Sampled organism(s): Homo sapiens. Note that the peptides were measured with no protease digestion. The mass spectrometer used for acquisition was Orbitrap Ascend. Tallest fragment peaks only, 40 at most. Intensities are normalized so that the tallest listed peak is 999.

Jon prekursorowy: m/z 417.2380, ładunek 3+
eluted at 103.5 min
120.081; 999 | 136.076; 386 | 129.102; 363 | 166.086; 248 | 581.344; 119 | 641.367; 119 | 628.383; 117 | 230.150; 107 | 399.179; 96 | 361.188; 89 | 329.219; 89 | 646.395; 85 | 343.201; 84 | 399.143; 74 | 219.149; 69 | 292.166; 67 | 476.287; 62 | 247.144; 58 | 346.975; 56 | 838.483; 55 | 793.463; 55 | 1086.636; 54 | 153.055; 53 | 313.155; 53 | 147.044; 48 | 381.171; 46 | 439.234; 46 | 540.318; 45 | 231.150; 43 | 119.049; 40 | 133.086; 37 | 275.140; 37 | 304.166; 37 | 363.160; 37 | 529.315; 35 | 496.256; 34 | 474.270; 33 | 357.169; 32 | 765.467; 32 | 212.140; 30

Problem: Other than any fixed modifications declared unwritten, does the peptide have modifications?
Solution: The answer is no.

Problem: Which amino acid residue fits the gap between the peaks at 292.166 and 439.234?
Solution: With a residue mass of 147.068, phenylalanine (F) matches the gap of 147.068.

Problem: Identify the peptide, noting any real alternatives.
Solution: YKFGLTKVFF
Confidence in the match: 0.99

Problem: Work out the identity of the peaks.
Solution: y1 at 166.086, y2 at 313.155, y4 at 540.318, y5 at 641.367, y9 at 1086.636, b2 at 292.166, b3 at 439.234, b4 at 496.256, b7 at 838.483, y7-H2O at 793.463, b2-NH3 at 275.140, TK-H2O internal at 212.140, VF-CO internal at 219.149, TK internal at 230.150, VF internal at 247.144, TKV internal at 329.219, TKVF internal at 476.287, immonium F at 120.081, immonium Y at 136.076